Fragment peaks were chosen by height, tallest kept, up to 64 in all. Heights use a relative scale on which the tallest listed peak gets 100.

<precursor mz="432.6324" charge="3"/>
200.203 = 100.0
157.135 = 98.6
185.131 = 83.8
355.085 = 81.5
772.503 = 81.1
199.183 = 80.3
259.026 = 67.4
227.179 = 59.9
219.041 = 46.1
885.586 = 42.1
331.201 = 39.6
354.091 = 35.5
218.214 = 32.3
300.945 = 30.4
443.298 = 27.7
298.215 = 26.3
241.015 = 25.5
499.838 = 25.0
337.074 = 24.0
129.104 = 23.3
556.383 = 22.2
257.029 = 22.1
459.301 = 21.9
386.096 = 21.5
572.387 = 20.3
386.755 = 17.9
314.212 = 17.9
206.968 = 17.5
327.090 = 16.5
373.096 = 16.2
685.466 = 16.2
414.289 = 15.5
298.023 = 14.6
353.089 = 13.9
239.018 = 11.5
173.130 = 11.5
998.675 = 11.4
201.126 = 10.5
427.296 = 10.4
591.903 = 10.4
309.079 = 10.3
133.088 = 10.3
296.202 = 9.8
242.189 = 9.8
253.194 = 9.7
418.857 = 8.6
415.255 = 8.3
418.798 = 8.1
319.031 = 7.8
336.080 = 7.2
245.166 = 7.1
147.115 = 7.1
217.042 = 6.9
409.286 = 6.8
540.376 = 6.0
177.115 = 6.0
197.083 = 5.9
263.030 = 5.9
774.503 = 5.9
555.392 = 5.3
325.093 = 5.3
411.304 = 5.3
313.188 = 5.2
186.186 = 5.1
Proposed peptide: LALLISLLKPSK, probability 0.99
Modified residues: none
Monoisotopic mass: 1294.8588 Da
Precursor mass error: +12.8 ppm
Explained intensity: 41%
Bonds covered: 10 of 11
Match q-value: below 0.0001
Stretches of unproven order: P10-S11
Annotated peaks: 129.104 y_1-H2O | 147.115 y_1 | 157.135 a_2 | 185.131 b_2 | 296.202 int. LIS-H2O | 298.215 b_3 | 313.188 y_3-H2O | 314.212 int. LIS | 331.201 y_3 | 386.755 y_7(2+) | 411.304 b_4 | 427.296 int. LLIS | 443.298 y_8(2+) | 459.301 y_4 | 499.838 y_9(2+) | 556.383 y_10(2+) | 572.387 y_5 | 591.903 y_11(2+) | 685.466 y_6 | 772.503 y_7 | 885.586 y_8 | 998.675 y_9

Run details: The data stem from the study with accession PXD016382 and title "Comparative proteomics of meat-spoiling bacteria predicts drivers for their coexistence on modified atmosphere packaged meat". The sample: material: bacterial cells; medium: meat simulation medium; time: exponential growth phase. The digesting enzyme was trypsin. Instrument: Q Exactive HF-X; fragmentation: HCD.